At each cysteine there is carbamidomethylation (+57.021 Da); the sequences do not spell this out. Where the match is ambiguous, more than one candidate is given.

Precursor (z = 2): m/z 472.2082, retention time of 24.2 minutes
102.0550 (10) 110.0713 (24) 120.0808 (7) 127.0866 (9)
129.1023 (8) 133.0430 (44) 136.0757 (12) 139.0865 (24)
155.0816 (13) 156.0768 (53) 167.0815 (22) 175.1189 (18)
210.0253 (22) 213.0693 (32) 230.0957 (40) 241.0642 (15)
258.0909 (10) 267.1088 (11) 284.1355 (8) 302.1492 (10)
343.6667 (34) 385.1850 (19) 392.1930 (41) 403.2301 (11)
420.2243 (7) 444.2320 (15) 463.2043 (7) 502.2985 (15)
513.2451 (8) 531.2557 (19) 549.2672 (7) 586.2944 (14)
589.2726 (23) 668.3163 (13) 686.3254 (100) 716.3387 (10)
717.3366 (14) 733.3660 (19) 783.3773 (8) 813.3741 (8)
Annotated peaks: y1 156.08; y2 284.14; y3 385.19; y5 589.27; y6 686.33; y6 2+ 343.67; y7 783.38; y7 2+ 392.19; b2 258.09; y2-NH3 267.11; y6-H2O 668.32; a1 133.04; a2 230.10; parent-H2O 2+ 463.20; int. PG-CO 127.09; int. PG 155.08; int. PGF 302.15; int. PGFTQ 531.26; imm. H 110.07; imm. F 120.08
Proposed peptide: CPPGFTQH 99%
Theoretical neutral mass: 942.4018 Da | Intensity explained: 63% | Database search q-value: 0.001 | Specificity: one end was not made by the enzyme | Order not fixed by the main ion series: G4-F5

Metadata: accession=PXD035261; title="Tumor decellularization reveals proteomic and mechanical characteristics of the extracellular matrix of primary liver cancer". Taxonomy: Homo sapiens. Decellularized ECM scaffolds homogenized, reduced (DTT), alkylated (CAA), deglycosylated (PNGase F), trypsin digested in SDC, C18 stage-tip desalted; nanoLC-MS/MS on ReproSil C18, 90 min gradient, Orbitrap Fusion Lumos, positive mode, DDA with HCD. Proteins were proteolysed with trypsin. The measurements used Orbitrap Fusion Lumos as the mass spectrometer and HCD for fragmentation.